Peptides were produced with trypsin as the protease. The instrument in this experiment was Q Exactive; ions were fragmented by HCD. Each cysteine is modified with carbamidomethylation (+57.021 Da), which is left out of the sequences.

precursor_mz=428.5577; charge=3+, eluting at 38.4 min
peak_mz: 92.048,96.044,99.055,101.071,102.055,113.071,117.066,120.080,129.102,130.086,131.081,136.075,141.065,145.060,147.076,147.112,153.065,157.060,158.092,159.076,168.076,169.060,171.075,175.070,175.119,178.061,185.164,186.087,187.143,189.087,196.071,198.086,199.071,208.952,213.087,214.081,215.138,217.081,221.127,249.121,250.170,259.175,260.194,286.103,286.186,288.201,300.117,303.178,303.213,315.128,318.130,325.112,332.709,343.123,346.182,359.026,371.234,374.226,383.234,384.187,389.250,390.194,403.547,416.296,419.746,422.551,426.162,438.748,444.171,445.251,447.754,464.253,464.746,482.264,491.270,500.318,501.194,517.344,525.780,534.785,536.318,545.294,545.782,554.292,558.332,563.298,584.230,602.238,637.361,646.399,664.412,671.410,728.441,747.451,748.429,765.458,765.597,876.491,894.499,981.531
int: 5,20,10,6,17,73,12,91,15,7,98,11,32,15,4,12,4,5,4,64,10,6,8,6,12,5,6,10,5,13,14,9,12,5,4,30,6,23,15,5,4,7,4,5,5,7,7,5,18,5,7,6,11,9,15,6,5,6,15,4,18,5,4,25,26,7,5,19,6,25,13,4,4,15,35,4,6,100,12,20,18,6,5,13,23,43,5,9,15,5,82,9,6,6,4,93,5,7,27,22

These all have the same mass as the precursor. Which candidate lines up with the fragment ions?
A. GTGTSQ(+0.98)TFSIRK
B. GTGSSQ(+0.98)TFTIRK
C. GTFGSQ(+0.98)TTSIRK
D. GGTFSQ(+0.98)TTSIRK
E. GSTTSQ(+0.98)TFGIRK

B
Count of matched b and y ions: 6 for A, 16 for B, 5 for C, 4 for D and 4 for E.

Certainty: 0.99
Fragment assignments:
internal GS-CO: 117.066
imm. F: 120.080
y1-H2O: 129.102
y1-NH3: 130.086
a2: 131.081
b2-H2O: 141.065
internal GS: 145.060
internal SS-CO: 147.076
y1: 147.112
internal SS-H2O: 157.060
b2: 159.076
internal SS: 175.070
internal TI-CO: 187.143
internal SQ(+0.98)-CO: 189.087
b3-H2O: 198.086
internal SQ(+0.98)-H2O: 199.071
internal TI: 215.138
internal SQ(+0.98): 217.081
internal TF-CO: 221.127
internal TF: 249.121
y4-H2O++: 250.170
y4++: 259.175
y2-NH3: 286.186
internal SQ(+0.98)T-H2O: 300.117
y2: 303.213
internal SQ(+0.98)T: 318.130
y5++: 332.709
y6-H2O++: 374.226
y6++: 383.234
y3: 416.296
parent-H2O+++: 422.551
y7-H2O++: 438.748
y7++: 447.754
y8-H2O++: 482.264
y8++: 491.270
y4-NH3: 500.318
b6-H2O: 501.194
y4: 517.344
y9-H2O++: 525.780
y9++: 534.785
y10-H2O++: 554.292
y10++: 563.298
b7-H2O: 602.238
y5-H2O: 646.399
y5: 664.412
y6-H2O: 747.451
y6-NH3: 748.429
y6: 765.458
y7-H2O: 876.491
y7: 894.499
y8: 981.531